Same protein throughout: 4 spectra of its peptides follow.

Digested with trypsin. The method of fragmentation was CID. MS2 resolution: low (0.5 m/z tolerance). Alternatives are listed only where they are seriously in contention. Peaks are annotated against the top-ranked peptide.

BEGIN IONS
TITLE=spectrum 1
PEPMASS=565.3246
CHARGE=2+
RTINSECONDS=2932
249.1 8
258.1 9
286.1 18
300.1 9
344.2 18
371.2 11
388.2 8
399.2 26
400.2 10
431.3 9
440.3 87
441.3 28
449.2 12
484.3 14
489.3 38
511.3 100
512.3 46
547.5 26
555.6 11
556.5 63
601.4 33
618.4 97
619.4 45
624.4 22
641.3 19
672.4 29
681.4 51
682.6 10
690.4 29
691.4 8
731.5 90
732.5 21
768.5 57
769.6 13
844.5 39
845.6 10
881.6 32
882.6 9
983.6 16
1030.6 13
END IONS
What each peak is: 388.2 y3, 489.3 y4, 618.4 y5, 731.5 y6, 844.5 y7, 1030.6 y9, 286.1 b3, 399.2 b4, 641.3 b6, 983.6 b9, 601.4 y5-17, 484.3 a5, 258.1 a3 or y2-17, 371.2 a4 or y3-17, 556.5 precursor-18(2+), 619.4 y5 iso1, 732.5 y6 iso1, 845.6 y7 iso1
First choice: VGELLETIQK
Certainty: very high

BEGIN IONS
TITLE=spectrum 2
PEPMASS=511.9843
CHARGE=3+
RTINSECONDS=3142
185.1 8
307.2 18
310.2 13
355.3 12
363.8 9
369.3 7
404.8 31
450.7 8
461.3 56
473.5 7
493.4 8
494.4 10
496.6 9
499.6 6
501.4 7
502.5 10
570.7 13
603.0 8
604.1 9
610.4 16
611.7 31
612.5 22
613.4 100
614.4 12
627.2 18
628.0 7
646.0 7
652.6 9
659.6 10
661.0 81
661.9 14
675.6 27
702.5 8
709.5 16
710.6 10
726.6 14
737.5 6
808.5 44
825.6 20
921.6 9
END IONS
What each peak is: 613.4 y5, 307.2 y5(2+), 726.6 y6, 363.8 y6(2+), 825.6 y7, 627.2 y11(2+), 675.6 y12(2+), 185.1 b2, 610.4 b6, 709.5 b7, 808.5 b8, 404.8 b8(2+), 921.6 b9, 461.3 b9(2+), 493.4 b5-18, 494.4 b5-17, 355.3 b7(2+) or a4, 614.4 y5 iso1
First choice: IAPTQVVVIPIQQK
Certainty: very high

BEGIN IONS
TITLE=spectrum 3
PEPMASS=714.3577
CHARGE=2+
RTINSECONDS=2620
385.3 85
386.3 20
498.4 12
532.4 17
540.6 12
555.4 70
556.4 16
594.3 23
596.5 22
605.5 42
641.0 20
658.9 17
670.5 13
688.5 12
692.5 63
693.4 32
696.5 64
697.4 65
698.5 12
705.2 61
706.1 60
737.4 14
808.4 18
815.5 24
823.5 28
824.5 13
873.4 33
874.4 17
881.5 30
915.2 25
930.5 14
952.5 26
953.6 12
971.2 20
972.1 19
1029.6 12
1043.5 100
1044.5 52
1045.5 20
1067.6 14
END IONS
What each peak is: 385.3 y3, 498.4 y4, 555.4 y5, 692.5 y6, 823.5 y7, 952.5 y8, 641.0 y11(2+), 873.4 b7, 930.5 b8, 1043.5 b9, 605.5 y10(2+) or b5, 705.2 precursor-18(2+), 386.3 y3 iso1, 556.4 y5 iso1, 693.4 y6 iso1, 824.5 y7 iso1, 874.4 b7 iso1, 953.6 y8 iso1, 1044.5 b9 iso1
First choice: FAEQEMHGIPIR
Certainty: very high

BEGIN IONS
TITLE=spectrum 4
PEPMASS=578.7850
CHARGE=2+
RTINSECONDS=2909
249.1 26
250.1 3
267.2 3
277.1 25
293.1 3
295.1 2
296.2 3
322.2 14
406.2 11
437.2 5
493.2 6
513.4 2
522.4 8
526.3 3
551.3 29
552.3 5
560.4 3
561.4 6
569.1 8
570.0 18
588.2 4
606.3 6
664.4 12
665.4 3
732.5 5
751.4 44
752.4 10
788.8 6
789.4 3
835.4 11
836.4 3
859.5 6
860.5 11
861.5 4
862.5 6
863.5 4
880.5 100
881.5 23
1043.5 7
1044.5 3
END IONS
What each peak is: 322.2 y2, 437.2 y3, 551.3 y4, 664.4 y5, 751.4 y6, 880.5 y7, 1043.5 y8, 522.4 y8(2+), 277.1 b2, 406.2 b3, 493.2 b4, 606.3 b5, 835.4 b7, 267.2 y4-18(2+), 862.5 y7-18, 588.2 b5-18, 249.1 a2, 570.0 precursor-18(2+), 552.3 y4 iso1, 665.4 y5 iso1, 752.4 y6 iso1, 836.4 b7 iso1, 863.5 y7-18 iso1, 881.5 y7 iso1, 1044.5 y8 iso1
First choice: IYESLNDFR
Certainty: very high

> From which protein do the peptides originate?
Proline--tRNA ligase (proS, A0A1M5ZYE6, Butyrivibrio fibrisolvens).

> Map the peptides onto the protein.
IAPTQVVVIPIQQK (290-303), IYESLNDFR (314-322), FAEQEMHGIPIR (336-347), VGELLETIQK (382-391).

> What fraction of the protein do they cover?
9% coverage, from 45 of 478 residues.